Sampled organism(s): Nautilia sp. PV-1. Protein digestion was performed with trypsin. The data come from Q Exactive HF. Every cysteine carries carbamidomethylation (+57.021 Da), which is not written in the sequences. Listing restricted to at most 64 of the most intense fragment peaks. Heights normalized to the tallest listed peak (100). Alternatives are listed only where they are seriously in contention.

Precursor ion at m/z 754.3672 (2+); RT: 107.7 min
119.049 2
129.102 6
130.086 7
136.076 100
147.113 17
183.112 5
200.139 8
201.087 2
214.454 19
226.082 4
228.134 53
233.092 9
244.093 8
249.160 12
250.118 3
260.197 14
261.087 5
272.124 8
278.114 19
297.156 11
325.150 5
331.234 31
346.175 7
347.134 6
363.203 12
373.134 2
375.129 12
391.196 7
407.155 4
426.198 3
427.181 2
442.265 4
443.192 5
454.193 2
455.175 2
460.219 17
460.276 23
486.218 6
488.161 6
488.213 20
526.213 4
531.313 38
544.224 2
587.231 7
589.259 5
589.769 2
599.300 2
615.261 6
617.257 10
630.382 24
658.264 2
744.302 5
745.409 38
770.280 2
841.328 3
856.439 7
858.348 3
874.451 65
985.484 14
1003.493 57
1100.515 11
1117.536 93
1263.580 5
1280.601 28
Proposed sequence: GGLYNEEDVAEALK [confident, 99%]
PTMs: none | Molecular formula: C65H102N16O25 | Calculated mass: 1506.7202 Da | Bond coverage: 11 of 13 | Order taken from the database: G1-L3
Interpreted peaks: 129.102: y1-H2O+, 130.086: y1-NH3+, 136.076: Imm-Y, 147.113: y1+, 200.139: a3+, 201.087: int. AE, 226.082: int. NE-H2O, 228.134: b3+, 244.093: int. NE, 250.118: int. YN-CO, 260.197: y2+, 272.124: int. AEA, 278.114: int. YN, 331.234: y3+, 363.203: a4+, 373.134: int. NEE, 391.196: b4+, 407.155: int. YNE, 442.265: y4-H2O+, 460.276: y4+, 488.161: int. NEED, 488.213: b5-NH3+, 531.313: y5+, 617.257: b6-NH3+, 630.382: y6+, 745.409: y7+, 856.439: y8-H2O+, 874.451: y8+, 985.484: y9-H2O+, 1003.493: y9+, 1100.515: y10-NH3+, 1117.536: y10+, 1263.580: y11-NH3+, 1280.601: y11+